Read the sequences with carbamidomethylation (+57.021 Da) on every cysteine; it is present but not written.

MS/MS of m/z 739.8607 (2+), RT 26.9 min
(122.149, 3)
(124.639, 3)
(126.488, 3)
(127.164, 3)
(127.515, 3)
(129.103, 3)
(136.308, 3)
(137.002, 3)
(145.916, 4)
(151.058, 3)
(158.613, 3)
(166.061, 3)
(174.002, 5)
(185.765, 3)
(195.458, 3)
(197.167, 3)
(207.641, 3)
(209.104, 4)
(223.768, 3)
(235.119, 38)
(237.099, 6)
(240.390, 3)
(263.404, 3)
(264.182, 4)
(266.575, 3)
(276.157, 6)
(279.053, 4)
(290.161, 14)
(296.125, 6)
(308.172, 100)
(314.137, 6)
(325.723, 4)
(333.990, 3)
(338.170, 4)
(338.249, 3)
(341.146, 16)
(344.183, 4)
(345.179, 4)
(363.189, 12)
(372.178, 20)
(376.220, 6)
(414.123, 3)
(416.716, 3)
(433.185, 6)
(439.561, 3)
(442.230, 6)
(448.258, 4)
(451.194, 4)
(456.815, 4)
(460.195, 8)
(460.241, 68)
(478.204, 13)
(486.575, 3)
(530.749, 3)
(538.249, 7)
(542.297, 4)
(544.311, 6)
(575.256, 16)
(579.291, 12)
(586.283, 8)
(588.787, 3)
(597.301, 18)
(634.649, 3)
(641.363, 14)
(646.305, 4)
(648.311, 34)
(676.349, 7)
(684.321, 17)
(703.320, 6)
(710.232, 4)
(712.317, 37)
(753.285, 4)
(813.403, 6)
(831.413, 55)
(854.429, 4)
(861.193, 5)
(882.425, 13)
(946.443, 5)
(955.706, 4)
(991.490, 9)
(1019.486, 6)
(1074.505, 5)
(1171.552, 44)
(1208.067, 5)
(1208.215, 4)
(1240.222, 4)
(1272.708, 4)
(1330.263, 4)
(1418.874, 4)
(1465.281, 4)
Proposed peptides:
* VAHPQDPHHPSEK | 99%
Mods: none
Theoretical neutral mass: 1477.7062 Da
Error: +0.4 ppm
From protein: Actin-binding LIM protein 1 (ABLIM1, O14639)
Protein positions: 82-94
Observed mass: 1477.707 Da
Explained peaks:
y2	276.157
y3	363.189
y4	460.241
y5	597.301
y7	831.413
y8	946.443
y9	1074.505
y10	1171.552
y10++	586.283
b3	308.172
b6	648.311
b8	882.425
b9	1019.486
y1-H2O	129.103
y3-H2O	345.179
y4-H2O	442.230
y5-H2O	579.291
y7-H2O	813.403
b3-H2O	290.161
a8	854.429
a9	991.490
AH internal	209.104
HP internal	235.119
PSE-H2O internal	296.125
PSE internal	314.137
PQD internal	341.146
PHH internal	372.178
HPSE internal	451.194
HPQD internal	478.204
PQDPH internal	575.256
PQDPHH internal	712.317

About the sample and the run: Species of origin: Homo sapiens. Fragmentation by HCD.